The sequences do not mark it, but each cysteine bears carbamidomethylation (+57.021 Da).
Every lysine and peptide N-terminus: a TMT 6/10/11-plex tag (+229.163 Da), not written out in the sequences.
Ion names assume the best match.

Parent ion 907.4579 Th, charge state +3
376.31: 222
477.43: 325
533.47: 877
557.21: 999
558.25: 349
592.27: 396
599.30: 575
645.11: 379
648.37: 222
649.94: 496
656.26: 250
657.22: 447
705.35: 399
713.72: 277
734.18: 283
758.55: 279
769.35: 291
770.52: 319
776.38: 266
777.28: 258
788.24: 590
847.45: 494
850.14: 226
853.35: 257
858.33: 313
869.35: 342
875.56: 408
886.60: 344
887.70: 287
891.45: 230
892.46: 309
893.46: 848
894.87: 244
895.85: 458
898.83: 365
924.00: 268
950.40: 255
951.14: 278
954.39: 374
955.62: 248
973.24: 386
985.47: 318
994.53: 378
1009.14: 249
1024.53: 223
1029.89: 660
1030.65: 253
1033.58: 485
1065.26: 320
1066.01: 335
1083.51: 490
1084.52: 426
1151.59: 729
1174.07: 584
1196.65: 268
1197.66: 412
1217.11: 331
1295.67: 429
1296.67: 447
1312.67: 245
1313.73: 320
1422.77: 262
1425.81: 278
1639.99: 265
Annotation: 557.21 = y4 | 656.26 = y5 +V | 769.35 = y6 +L | 1197.66 = y10 | 599.30 = y10++ | 1312.67 = y11 +D | 657.22 = y11++ | 1425.81 = y12 +L | 713.72 = y12++ | 853.35 = b5 | 1083.51 = b7 +TE | 1196.65 = b8 +L | 1295.67 = b9 +V | 705.35 = b10++ +L | 954.39 = y8 or b6 | 558.25 = y4 isotope | 1084.52 = b7 isotope
Potential peptides:
1. DMLTYTELVLDDQGQLVHMNR 0.99
Modified residues: only the fixed ones
Molecular formula: C114[13C]4H191N30[15N]O38S2
Precursor error: +0.2 ppm
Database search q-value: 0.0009
Protein: Acetyl-CoA carboxylase 1 (ACACA, Q13085)
Termini: one end was not made by the enzyme
Order not fixed by the main ion series: D1-Y5, T6-E7, D12-Q15, H18-R21

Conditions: The analysed material came from Homo sapiens. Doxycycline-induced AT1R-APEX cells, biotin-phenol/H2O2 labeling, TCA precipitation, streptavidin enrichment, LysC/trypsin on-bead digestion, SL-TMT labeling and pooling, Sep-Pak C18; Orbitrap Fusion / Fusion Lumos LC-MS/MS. Sample details: material: cells (streptavidin-enriched proximity-labeled proteins); genotype: doxycycline-inducible AT1R-APEX overexpression; extract: biotin-streptavidin enrichment; method: TMT multiplexed labeling, Orbitrap. Proteins were proteolysed with trypsin. These are CID spectra. Fragments were measured at unit resolution, so match them within 0.5 m/z.